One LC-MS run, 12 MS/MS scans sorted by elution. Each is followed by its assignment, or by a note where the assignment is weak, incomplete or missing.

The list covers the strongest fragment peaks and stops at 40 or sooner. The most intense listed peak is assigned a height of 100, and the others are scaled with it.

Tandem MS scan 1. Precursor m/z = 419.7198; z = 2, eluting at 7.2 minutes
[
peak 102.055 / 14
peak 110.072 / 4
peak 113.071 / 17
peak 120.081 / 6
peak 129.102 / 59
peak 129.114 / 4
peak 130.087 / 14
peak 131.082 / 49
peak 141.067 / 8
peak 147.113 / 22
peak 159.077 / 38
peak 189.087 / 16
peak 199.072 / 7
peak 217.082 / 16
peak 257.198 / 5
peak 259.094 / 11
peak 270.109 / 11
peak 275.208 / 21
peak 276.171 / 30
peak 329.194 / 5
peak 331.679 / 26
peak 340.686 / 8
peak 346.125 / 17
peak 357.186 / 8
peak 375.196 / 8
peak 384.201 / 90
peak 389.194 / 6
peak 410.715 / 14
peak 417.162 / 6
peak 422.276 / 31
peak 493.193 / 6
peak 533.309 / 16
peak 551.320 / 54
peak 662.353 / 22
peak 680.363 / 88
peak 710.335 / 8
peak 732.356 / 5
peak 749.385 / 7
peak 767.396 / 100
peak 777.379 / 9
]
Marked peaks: 102.055: Imm-E; 120.081: Imm-F; 129.102: y1-H2O; 130.087: y1-NH3; 131.082: a2; 141.067: b2-H2O; 147.113: y1; 159.077: b2; 189.087: int(SE-CO); 199.072: int(SE-H2O); 217.082: int(SE); 257.198: y2-H2O; 259.094: int(EE); 270.109: b3-H2O; 275.208: y2; 276.171: int(FK); 331.679: y5-H2O++; 340.686: y5++; 346.125: int(SEE); 375.196: y6-H2O++; 384.201: y6++; 410.715: precursor-H2O++; 417.162: b4; 422.276: y3; 493.193: int(SEEF); 533.309: y4-H2O; 551.320: y4; 662.353: y5-H2O; 680.363: y5; 749.385: y6-H2O; 767.396: y6
Leading candidate: ASEEFKK
Reliability: 0.99
Calculated monoisotopic mass: 837.4232 Da
Precursor error: +2.2 ppm
Bonds covered: 6 of 6
Source protein: Iron-sulfur cluster carrier protein (MMP0704, Q6LZC5)
Species: Methanococcus maripaludis

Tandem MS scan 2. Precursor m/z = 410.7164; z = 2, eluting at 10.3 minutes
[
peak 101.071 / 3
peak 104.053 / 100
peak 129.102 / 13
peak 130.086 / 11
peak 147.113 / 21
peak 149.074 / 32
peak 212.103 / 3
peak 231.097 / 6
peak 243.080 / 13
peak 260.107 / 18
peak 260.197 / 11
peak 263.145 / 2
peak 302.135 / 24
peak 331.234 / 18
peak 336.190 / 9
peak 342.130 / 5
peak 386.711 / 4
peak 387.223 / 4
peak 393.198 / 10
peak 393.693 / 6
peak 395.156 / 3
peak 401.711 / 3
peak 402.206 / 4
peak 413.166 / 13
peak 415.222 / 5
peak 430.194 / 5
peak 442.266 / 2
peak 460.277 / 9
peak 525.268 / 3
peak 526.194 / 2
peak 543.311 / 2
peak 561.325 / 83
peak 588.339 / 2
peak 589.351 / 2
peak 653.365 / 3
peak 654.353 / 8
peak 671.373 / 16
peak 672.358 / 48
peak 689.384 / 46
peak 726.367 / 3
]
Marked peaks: 101.071: Imm-Q; 104.053: Imm-M; 129.102: y1-H2O; 130.086: y1-NH3; 147.113: y1; 231.097: int(TE); 243.080: b2-NH3; 260.107: b2; 260.197: y2; 302.135: int(TEA); 331.234: y3; 336.190: y6-H2O++; 401.711: precursor-H2O++; 402.206: precursor-NH3++; 415.222: int(TEAL); 430.194: int(QTEA); 442.266: y4-H2O; 460.277: y4; 543.311: y5-H2O; 561.325: y5; 671.373: y6-H2O; 672.358: y6-NH3; 689.384: y6
Leading candidate: MQTEALK
Reliability: 0.99
Calculated monoisotopic mass: 819.4160 Da
Precursor error: +2.7 ppm
Bonds covered: 6 of 6
Source protein: Aspartate-semialdehyde dehydrogenase (asd, Q6LXG0)
Species: Methanococcus maripaludis

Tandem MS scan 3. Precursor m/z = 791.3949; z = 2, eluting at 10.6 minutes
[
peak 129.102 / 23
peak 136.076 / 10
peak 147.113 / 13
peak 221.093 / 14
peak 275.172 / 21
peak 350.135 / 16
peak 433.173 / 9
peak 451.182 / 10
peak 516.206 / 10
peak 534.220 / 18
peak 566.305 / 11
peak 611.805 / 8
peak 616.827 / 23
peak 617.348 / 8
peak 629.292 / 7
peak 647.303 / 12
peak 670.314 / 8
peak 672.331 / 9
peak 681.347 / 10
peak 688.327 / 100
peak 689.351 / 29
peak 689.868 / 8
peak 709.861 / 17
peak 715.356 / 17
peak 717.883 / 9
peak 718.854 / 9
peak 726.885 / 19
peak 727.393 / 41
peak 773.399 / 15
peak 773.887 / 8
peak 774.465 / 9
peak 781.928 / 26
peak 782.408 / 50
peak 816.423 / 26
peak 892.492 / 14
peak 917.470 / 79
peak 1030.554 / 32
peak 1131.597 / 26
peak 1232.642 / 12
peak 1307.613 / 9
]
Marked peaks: 129.102: y1-H2O; 136.076: Imm-Y; 147.113: y1; 221.093: b2; 275.172: y3; 350.135: b3; 433.173: b4-H2O; 451.182: b4; 534.220: b5-H2O; 566.305: y11++; 616.827: y12++; 647.303: b6-H2O; 670.314: y7-H2O; 681.347: y13++; 688.327: y7; 709.861: y14++; 816.423: y8; 917.470: y9; 1030.554: y10; 1131.597: y11; 1232.642: y12; 1307.613: b12
Leading candidate: YGETTITKPSNDGAK
Reliability: 0.99
Calculated monoisotopic mass: 1580.7682 Da
Precursor error: +4.4 ppm
Bonds covered: 10 of 14
Source protein: Shikimate kinase (aroK, Q6M0F1)
Species: Methanococcus maripaludis

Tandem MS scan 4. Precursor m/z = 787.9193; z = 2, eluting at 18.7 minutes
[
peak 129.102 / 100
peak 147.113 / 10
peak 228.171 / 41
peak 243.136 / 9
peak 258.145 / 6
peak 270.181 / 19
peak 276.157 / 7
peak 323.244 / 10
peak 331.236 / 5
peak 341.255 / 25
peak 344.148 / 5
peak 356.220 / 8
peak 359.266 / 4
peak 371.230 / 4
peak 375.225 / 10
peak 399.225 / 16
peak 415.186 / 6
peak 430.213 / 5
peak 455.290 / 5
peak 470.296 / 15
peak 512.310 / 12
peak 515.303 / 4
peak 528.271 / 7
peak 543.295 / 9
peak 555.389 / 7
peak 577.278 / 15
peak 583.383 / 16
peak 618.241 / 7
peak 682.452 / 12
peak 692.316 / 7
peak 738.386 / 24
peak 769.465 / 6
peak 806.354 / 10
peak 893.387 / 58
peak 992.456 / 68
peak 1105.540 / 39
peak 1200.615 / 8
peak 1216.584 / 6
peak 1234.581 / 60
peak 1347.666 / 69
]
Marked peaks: 129.102: y1-H2O; 147.113: y1; 228.171: b2; 243.136: int(IE); 258.145: y2-H2O; 276.157: y2; 323.244: b3-H2O; 341.255: b3; 344.148: int(DVE); 356.220: int(IEI); 371.230: int(KIE); 375.225: y3; 455.290: int(IEIV); 470.296: b4; 543.295: b10++; 555.389: a5; 583.383: b5; 682.452: b6; 692.316: y6; 738.386: y13++; 806.354: y7; 893.387: y8; 992.456: y9; 1105.540: y10; 1200.615: b11; 1234.581: y11; 1347.666: y12
Leading candidate: VKIEIVSNDSDVEK
Reliability: 0.99
Calculated monoisotopic mass: 1573.8199 Da
Precursor error: +2.6 ppm
Bonds covered: 12 of 13
Source protein: Nitrogen regulatory protein P-II (glnB, Q6M151)
Species: Methanococcus maripaludis

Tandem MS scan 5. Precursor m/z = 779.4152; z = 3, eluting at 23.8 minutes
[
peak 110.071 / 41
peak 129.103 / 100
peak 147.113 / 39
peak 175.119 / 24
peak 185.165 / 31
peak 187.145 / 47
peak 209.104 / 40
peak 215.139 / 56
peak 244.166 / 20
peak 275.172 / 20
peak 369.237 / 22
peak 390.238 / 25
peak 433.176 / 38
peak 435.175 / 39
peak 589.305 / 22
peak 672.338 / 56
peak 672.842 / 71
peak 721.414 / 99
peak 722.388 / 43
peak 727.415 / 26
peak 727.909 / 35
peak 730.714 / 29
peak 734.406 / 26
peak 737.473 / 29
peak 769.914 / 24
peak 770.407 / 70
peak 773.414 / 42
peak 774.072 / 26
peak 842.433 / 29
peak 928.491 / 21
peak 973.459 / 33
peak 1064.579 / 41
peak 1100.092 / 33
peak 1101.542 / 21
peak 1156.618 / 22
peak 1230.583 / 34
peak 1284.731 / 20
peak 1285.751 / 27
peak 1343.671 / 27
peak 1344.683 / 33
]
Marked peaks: 110.071: Imm-H; 129.103: y1-H2O; 147.113: y1; 209.104: b2; 773.414: precursor-H2O+++; 1064.579: y19++; 1100.092: y20++; 1284.731: y11-H2O
Leading candidate: HAENNAVNAIEEAKKKAEEIK
Reliability: 0.60

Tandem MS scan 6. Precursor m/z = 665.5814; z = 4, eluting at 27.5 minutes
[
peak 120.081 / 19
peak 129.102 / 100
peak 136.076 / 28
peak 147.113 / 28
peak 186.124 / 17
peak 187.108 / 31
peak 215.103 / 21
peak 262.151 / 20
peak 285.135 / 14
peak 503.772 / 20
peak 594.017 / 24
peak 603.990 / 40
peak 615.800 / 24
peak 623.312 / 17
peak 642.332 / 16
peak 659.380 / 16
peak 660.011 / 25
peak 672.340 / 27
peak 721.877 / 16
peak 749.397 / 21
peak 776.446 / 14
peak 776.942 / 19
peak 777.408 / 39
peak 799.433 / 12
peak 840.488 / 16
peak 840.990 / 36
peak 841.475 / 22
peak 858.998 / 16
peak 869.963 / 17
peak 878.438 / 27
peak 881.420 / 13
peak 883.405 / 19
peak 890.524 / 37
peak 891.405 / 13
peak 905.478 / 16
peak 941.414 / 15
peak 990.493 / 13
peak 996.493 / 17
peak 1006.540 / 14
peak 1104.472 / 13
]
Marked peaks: 120.081: Imm-F; 136.076: Imm-Y; 262.151: y2; 285.135: b2; 615.800: y11++; 672.340: y12++; 721.877: y13++; 941.414: b9; 1104.472: b10
Leading candidate: FHEALNDGGYLVLGKTEMLHGDSR
Reliability: 0.90
Calculated monoisotopic mass: 2658.2860 Da
Precursor error: +3.9 ppm
Bonds covered: 7 of 23
Source protein: protein-glutamate O-methyltransferase (cheR, Q6LYQ8)
Species: Methanococcus maripaludis

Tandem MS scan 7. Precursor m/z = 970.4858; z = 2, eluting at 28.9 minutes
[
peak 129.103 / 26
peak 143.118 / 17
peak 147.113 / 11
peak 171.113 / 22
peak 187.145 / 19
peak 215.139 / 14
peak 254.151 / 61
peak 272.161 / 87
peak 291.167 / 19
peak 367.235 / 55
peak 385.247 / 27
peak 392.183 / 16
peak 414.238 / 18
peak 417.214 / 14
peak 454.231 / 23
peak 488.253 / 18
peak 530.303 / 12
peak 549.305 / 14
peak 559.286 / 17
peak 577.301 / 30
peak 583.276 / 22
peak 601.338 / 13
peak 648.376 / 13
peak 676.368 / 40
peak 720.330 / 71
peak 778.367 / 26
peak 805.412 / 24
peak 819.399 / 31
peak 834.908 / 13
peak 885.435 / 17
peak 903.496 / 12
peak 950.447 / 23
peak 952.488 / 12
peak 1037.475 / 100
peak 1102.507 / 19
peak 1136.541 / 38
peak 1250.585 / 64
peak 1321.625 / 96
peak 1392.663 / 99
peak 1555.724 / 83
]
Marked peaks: 129.103: y1-H2O; 143.118: a2; 147.113: y1; 171.113: b2; 187.145: int(IT-CO); 215.139: int(IT); 254.151: b3-H2O; 272.161: b3; 291.167: y3; 367.235: b4-H2O; 385.247: b4; 454.231: y4; 530.303: b5-H2O; 583.276: y5; 601.338: b6-H2O; 720.330: y6; 778.367: y14++; 819.399: y7; 834.908: y15++; 885.435: y16++; 903.496: b9; 950.447: y8; 1037.475: y9; 1136.541: y10; 1250.585: y11; 1321.625: y12; 1392.663: y13; 1555.724: y14
Leading candidate: GITIYAANVSMVHEYSGK
Reliability: 0.99
Calculated monoisotopic mass: 1938.9509 Da
Precursor error: +3.1 ppm
Bonds covered: 15 of 17
Source protein: Elongation factor 2 (fusA, Q6LXI2)
Species: Methanococcus maripaludis

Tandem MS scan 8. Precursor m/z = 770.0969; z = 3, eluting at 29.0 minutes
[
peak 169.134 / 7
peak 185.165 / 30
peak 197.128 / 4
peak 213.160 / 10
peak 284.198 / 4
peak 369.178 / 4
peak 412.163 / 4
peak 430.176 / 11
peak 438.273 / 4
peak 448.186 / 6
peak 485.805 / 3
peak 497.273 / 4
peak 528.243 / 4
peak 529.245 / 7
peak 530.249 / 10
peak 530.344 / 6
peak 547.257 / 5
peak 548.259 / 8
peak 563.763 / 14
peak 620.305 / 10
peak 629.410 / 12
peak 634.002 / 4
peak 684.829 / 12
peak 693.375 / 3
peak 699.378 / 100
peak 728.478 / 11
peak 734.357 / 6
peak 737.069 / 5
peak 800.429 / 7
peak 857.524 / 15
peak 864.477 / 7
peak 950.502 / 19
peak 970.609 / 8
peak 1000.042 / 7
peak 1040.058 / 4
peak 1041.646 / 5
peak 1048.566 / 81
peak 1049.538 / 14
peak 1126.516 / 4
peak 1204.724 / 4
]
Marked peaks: 169.134: int(PV-CO); 185.165: a2; 197.128: int(PV); 213.160: b2; 369.178: int(PVGD); 485.805: y8++; 497.273: int(PVGDK); 530.344: y4; 629.410: y5; 699.378: y18+++; 728.478: y6; 737.069: y19+++; 800.429: y13++; 857.524: y7; 864.477: y14++; 950.502: y16++; 970.609: y8; 1000.042: y17++; 1040.058: y18-NH3++; 1041.646: y9; 1048.566: y18++; 1204.724: y10
Leading candidate: VIPVGDKHEEYALEVVNKLR
Reliability: 0.99
Calculated monoisotopic mass: 2307.2587 Da
Precursor error: +4.4 ppm
Bonds covered: 13 of 19
Source protein: Threonine--tRNA ligase (thrS, Q6M057)
Species: Methanococcus maripaludis

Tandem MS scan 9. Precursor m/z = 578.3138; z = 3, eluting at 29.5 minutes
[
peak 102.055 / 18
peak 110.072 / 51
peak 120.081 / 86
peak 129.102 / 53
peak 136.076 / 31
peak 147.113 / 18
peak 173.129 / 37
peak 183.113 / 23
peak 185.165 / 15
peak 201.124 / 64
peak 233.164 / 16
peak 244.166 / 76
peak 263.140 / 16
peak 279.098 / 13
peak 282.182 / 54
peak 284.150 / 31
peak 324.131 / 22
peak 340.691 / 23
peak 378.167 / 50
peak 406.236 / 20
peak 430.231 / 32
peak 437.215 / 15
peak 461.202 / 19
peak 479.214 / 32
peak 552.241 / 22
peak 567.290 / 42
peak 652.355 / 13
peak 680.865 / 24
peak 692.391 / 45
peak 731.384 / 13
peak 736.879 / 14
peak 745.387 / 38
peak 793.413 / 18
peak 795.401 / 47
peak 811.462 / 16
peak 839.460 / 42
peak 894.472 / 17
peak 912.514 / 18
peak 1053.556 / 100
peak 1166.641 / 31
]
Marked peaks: 102.055: Imm-E; 110.072: Imm-H; 120.081: Imm-F; 129.102: y1-H2O; 147.113: y1; 233.164: a2; 244.166: y2; 284.150: y5++; 324.131: int(HGE); 340.691: y6++; 430.231: y4; 437.215: int(IHGE); 567.290: y5; 652.355: b10++; 680.865: b11++; 692.391: b5; 745.387: b12++; 795.401: y7; 811.462: a6; 839.460: b6; 894.472: y8; 1053.556: b8; 1166.641: b9
Leading candidate: FIRFQFVDIHGEPK
Reliability: 0.99
Calculated monoisotopic mass: 1731.9097 Da
Precursor error: +5.7 ppm
Bonds covered: 9 of 13
Source protein: Glutamine synthetase (glnA, O59648)
Species: Methanococcus maripaludis

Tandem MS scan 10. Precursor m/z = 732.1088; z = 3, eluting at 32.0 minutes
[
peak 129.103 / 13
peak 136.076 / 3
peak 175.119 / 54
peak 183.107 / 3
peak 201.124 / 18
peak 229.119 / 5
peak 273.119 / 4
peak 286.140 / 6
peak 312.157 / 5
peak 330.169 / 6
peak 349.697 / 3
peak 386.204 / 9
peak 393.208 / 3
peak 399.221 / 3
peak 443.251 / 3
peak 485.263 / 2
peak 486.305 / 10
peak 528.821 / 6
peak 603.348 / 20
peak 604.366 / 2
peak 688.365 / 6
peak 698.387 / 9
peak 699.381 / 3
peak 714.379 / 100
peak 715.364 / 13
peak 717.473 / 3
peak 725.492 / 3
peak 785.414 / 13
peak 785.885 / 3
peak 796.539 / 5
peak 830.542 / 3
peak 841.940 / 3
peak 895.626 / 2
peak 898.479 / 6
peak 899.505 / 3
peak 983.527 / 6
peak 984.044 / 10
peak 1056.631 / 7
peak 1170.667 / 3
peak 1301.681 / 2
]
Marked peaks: 129.103: y1-H2O; 528.821: y9++; 604.366: y5; 725.492: b7; 796.539: b8; 830.542: y7; 1056.631: y9; 1170.667: y10
Leading candidate: KVIIGTIAVENPEIIKELSK
Reliability: 0.90
Calculated monoisotopic mass: 2193.2984 Da
Precursor error: +2.8 ppm
Bonds covered: 6 of 19
Source protein: 1-(5-phosphoribosyl)-5-[(5-phosphoribosylamino)methylideneamino] imidazole-4-carboxamide isomerase (hisA, P62357)
Species: Methanococcus maripaludis
Apparently also in the isolation window: DIGLIIHMSAGTSISPDPNKK (3+, m/z 732.06): 229.119: b2; 286.140: b3; 399.221: b4; 486.305: y4; 698.387: y6; 785.414: y7

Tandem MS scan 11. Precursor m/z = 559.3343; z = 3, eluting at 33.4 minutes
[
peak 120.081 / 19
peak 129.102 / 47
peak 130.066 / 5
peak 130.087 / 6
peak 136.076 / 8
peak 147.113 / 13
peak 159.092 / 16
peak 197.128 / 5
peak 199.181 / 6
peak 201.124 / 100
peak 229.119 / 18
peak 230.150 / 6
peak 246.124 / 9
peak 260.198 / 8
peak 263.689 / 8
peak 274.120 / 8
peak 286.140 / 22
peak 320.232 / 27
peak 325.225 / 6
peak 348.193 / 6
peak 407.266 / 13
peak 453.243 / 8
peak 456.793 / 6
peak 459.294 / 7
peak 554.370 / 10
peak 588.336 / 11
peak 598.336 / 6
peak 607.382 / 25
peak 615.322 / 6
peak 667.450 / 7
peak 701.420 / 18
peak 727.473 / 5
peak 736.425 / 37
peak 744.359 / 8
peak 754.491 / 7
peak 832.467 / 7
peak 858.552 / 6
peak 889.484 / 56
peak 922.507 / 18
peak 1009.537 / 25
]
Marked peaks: 120.081: Imm-F; 129.102: y1-H2O; 130.087: y1-NH3; 147.113: y1; 159.092: Imm-W; 230.150: b2; 260.198: y2; 325.225: b6-H2O++; 348.193: int(SIF); 407.266: y3; 453.243: y7-NH3++; 554.370: b5; 607.382: y5; 667.450: b6; 736.425: y6; 754.491: b7; 922.507: y7; 1009.537: y8
Leading candidate: TKKPVISWESIFIK
Reliability: 0.99
Calculated monoisotopic mass: 1674.9709 Da
Precursor error: +6.1 ppm
Bonds covered: 9 of 13
Source protein: Archaeal glutamate synthase [NADPH] (MMP0496, Q6LZX7)
Species: Methanococcus maripaludis

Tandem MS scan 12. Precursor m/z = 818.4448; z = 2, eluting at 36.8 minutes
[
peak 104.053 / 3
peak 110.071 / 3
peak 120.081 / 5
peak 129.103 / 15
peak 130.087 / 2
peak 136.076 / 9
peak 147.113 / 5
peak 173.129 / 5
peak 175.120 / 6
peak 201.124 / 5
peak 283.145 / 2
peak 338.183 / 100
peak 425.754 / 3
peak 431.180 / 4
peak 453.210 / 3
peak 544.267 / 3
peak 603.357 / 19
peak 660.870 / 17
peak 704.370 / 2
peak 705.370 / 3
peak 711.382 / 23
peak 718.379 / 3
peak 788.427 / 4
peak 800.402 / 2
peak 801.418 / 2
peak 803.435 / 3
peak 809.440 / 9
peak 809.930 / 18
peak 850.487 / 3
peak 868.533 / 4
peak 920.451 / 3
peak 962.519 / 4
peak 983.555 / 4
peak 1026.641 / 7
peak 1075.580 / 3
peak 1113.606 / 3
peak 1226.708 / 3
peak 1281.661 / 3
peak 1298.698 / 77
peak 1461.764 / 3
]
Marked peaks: 136.076: Imm-Y; 173.129: a2; 175.120: y1; 201.124: b2; 338.183: y2; 425.754: y6++; 431.180: b4; 453.210: y3; 544.267: b5; 603.357: y9++; 660.870: y10++; 705.370: y5-NH3; 718.379: y11++; 809.440: precursor-H2O++; 809.930: precursor-NH3++; 850.487: y6; 1298.698: b11; 1461.764: b12
Leading candidate: SIDDLIEKIRDYR
Reliability: 0.99
Calculated monoisotopic mass: 1634.8628 Da
Precursor error: +7.5 ppm
Bonds covered: 8 of 12
Source protein: Molybdenum cofactor biosynthesis protein:MoeA N-terminal region, domain I and II:MoeA C-terminal, domain IV (MMP0545, Q6LZS8)
Species: Methanococcus maripaludis

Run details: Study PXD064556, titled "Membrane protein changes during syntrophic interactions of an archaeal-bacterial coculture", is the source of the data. The study covers Nitratidesulfovibrio vulgaris str. Hildenborough and Methanococcus maripaludis S2. Sample details: treatment: monoculture; material: whole cells; medium: CCMA medium, anaerobic, 37 °C; time: stationary phase. Digestion: trypsin. Instrument: Orbitrap Exploris 480; fragmentation: HCD.